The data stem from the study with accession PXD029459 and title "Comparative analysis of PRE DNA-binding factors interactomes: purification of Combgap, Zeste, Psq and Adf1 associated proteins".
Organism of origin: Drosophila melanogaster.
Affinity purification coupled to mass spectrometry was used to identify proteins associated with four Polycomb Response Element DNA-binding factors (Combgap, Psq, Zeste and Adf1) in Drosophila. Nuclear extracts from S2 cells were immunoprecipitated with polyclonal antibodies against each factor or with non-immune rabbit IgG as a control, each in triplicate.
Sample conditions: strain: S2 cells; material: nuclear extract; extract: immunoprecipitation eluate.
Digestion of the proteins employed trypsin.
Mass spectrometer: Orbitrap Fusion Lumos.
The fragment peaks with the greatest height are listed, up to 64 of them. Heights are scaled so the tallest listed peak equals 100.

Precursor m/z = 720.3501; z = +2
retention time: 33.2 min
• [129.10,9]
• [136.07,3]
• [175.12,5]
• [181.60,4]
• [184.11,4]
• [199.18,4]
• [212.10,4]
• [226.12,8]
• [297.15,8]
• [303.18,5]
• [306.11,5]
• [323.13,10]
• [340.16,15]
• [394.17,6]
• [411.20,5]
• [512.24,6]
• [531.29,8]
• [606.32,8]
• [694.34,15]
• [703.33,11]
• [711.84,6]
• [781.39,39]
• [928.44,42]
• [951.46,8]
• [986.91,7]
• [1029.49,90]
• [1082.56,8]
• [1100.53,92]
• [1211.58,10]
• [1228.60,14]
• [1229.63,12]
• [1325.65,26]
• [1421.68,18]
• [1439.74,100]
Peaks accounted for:
* 175.12 = y1
* 303.18 = y2
* 531.29 = y4
* 694.34 = y5
* 781.39 = y6
* 928.44 = y7
* 1029.49 = y8
* 1100.53 = y9
* 1228.60 = y10
* 1325.65 = y11
* 212.10 = b2
* 340.16 = b3
* 411.20 = b4
* 512.24 = b5
* 1211.58 = y10-NH3
* 323.13 = b3-NH3
* 394.17 = b4-NH3
* 184.11 = a2
* 711.84 = p-NH3^2+
* 226.12 = PQ internal
* 297.15 = PQA internal
* 136.07 = Y immonium
Best match: NPQATFSYEVQR, probability 99%
Chemical formula: C63H94N18O21 | Precursor mass error: +1.1 ppm | Matched intensity: 68% | From protein: Galactosylgalactosylxylosylprotein 3-beta-glucuronosyltransferase I (GlcAT-I, O97422) | Position in protein: 237-248 | Measured neutral mass: 1438.686 Da | Stretches of unproven order: E9-V10